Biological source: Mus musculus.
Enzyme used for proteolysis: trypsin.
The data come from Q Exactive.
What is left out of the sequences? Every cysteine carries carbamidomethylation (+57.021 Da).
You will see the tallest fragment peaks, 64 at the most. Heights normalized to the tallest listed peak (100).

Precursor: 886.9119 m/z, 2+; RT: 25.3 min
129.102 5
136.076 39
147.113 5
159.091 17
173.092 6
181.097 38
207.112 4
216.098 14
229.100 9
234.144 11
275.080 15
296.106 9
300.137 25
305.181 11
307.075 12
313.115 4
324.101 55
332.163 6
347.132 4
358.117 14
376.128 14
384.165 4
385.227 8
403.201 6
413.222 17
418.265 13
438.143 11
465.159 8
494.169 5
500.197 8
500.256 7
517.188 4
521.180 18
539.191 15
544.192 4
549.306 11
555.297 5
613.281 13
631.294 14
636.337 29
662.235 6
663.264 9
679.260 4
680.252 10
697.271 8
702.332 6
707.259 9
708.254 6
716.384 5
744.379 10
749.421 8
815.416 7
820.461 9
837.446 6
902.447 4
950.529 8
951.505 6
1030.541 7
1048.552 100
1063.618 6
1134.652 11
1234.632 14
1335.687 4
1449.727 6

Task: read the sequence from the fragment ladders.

The precursor ion at m/z 886.9119 carries charge 2+, so its neutral mass is 1771.809 Da.

y fragments, read from the C-terminus, starting with one water and one proton (19.018):
y1 147.113: +128.095 = K
y2 234.144: +87.031 = S
y3 305.181: +71.037 = A
y4 418.265: +113.084 = L/I
y5 549.306: +131.041 = M
y6 636.337: +87.031 = S
y7 749.421: +113.084 = L/I
y8 820.461: +71.040 = A
y9 951.505: +131.044 = M
y10 1048.552: +97.047 = P
y11 1234.632: +186.080 = W
y12 1335.687: +101.055 = T
y13 1449.727: +114.040 = N
The whole peptide (MH+) lies 323.09 above the last y ion, matching a gap, perhaps C(+57.02) + Y

b fragments, read from the N-terminus, starting with one proton (1.007):
b2 324.101: +323.094 = a gap, perhaps C(+57.02) + Y
b3 438.143: +114.042 = N
b4 539.191: +101.048 = T

From these steps alone: {323.094}NTWPMALSMLASK. Read L as L or I.

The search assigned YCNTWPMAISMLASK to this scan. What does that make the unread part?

The gap of 323.094 is YC(cam), calculated 323.094.
Whole peptide: calculated 1771.810 Da, measured 1771.809.

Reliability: 99%
Peak identities: {"y1-H2O+": 129.102, "imm Y": 136.076, "y1+": 147.113, "imm W": 159.091, "internal NT": 216.098, "internal PM": 229.100, "y2+": 234.144, "internal CN": 275.080, "a2+": 296.106, "internal PMA": 300.137, "y3+": 305.181, "b2+": 324.101, "internal ISM": 332.163, "internal CNT-H2O": 358.117, "internal CNT": 376.128, "internal MAIS": 403.201, "internal PMAI": 413.222, "y4+": 418.265, "b3+": 438.143, "internal PMAIS": 500.256, "b4-H2O+": 521.180, "b4+": 539.191, "y5+": 549.306, "internal PMAISM": 631.294, "y6+": 636.337, "b5-H2O+": 707.259, "y7+": 749.421, "y8+": 820.461, "y9+": 951.505, "y10-H2O+": 1030.541, "y10+": 1048.552, "y11+": 1234.632, "y12+": 1335.687, "y13+": 1449.727}